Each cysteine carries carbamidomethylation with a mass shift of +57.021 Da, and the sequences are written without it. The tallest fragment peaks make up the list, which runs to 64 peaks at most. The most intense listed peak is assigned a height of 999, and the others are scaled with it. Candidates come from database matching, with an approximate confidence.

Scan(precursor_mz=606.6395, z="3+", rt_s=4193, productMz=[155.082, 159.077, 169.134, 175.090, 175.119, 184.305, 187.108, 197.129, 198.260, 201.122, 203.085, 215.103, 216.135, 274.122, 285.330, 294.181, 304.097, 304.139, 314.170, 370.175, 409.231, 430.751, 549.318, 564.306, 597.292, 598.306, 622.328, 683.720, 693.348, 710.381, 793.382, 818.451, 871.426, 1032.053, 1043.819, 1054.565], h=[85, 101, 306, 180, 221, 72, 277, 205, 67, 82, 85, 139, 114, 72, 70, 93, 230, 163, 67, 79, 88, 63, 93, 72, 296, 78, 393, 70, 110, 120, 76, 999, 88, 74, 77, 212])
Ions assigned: y5 597.292, y1 175.119, a2 175.090, y6 710.381, y6-NH3 693.348, y3 409.231, b2 203.085, b3 274.122
Top hit: MAAYSGVTDVIIGMPHR
Probability: 90%
Lower-ranked matches: none in contention
PTMs: none
Calculated mass: 1816.8964 Da
Share of listed intensity explained: 21%
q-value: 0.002
Source protein: 2-oxoadipate dehydrogenase complex component E1 (DHTKD1, A0A3Q1M6S6)
Position in protein: 209-225
Protein's organism: Bos taurus
Stretches of unproven order: M1-A2, Y4-I11, G13-M14, P15-H16

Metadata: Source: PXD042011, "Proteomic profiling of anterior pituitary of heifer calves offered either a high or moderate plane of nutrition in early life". The sample is from Bos taurus. Enzyme: trypsin. The fragmentation method was HCD, and the measurements were made on Q Exactive HF.